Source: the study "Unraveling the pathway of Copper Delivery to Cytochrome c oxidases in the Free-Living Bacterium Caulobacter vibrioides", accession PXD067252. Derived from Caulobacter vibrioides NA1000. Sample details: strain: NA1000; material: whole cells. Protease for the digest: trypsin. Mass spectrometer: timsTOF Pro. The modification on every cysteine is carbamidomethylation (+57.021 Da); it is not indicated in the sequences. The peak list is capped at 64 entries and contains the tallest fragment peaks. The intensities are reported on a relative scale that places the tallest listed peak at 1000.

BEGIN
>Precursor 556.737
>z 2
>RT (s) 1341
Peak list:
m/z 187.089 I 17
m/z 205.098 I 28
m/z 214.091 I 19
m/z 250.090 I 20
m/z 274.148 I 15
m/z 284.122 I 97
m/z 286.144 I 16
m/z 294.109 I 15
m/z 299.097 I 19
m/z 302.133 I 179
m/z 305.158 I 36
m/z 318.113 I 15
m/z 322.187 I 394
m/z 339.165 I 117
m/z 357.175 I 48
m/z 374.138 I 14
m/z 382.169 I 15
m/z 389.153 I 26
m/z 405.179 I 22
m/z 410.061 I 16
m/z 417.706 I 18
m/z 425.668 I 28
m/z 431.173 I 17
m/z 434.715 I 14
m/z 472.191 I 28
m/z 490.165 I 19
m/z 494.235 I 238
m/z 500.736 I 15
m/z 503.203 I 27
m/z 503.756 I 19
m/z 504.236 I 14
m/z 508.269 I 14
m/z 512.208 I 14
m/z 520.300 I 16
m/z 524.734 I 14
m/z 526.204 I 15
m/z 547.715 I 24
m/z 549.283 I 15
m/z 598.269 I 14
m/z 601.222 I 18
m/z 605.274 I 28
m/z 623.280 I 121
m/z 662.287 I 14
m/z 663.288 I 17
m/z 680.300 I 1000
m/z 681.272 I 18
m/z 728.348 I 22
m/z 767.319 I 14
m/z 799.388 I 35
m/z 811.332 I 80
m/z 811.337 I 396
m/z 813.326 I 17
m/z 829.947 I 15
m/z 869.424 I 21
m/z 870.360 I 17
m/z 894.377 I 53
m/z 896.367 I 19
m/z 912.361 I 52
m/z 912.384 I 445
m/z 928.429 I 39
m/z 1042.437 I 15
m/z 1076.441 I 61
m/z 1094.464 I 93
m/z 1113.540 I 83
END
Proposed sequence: AETMGEGDFR
Match confidence: confident, 99%
Runners-up: none
Modified residues: none
Explained intensity: 70%
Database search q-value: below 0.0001
From protein: Aldo/keto reductase family protein (CCNA_03097, A0A0H3CCD3)
Residues: 222-231
Species: Caulobacter vibrioides
Neutral mass: 1111.459 Da
Residues whose order the peaks leave open: A1-E2, G7-D8, F9-R10
Fragment ions: 680.300 [y6] | 912.384 [y8] | 811.337 [y7] | 322.187 [y2] | 494.235 [y4] | 302.133 [b3] | 623.280 [y5] | 284.122 [b3-H2O] | 894.377 [y8-H2O] | 305.158 [y2-NH3] | 605.274 [y5-H2O] | 472.191 [b5-H2O] | 601.222 [b6-H2O] | 318.113 [MGE internal] | 662.287 [y6-H2O] | 512.208 [y9-H2O 2+]